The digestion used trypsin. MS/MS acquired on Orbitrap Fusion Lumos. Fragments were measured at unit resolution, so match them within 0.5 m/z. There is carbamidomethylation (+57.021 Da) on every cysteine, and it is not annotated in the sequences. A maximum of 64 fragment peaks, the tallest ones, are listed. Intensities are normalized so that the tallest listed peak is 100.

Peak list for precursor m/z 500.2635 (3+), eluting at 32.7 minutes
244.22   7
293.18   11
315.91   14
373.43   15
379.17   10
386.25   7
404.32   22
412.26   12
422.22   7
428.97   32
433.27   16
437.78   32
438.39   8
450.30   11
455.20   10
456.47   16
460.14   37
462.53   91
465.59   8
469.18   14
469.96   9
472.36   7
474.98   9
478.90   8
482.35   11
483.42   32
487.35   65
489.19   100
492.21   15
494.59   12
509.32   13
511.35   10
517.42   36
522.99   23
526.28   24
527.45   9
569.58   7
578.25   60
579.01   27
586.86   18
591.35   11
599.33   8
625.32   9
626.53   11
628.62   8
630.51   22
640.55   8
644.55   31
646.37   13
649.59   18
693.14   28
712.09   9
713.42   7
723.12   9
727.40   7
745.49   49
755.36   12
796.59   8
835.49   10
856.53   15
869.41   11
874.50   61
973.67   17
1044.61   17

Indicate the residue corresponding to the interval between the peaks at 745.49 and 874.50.
The gap is 129.01, which matches glutamate (E), residue mass 129.04.

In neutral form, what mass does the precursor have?
Subtract 1.00728 from the m/z and multiply the result by 3: 1497.769 Da.

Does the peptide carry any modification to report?
None.

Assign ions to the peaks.
y3 +KEK = 404.32, y4 +L = 517.42, y5 +L = 630.51, y5++ = 315.91, y6 +D = 745.49, y6++ = 373.43, y7 +E = 874.50, y7++ = 437.78, y8 +V = 973.67, y8++ = 487.35, y9 +A = 1044.61, y9++ = 522.99, y10++ +Q = 586.86, y11++ +D = 644.55, y12++ +P = 693.14, y12+++ = 462.53, b4 = 455.20, b5 +A = 526.28, b6 +V = 625.32, b8 +ED = 869.41, y3-H2O = 386.25, y6-H2O = 727.40, y7-H2O = 856.53, y7-H2O++ = 428.97, precursor-H2O+++ = 494.59, b5 13C = 527.45

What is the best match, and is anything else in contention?
NPDQAVEDLLKEK
Chance of being right: 0.99
Runners-up: none close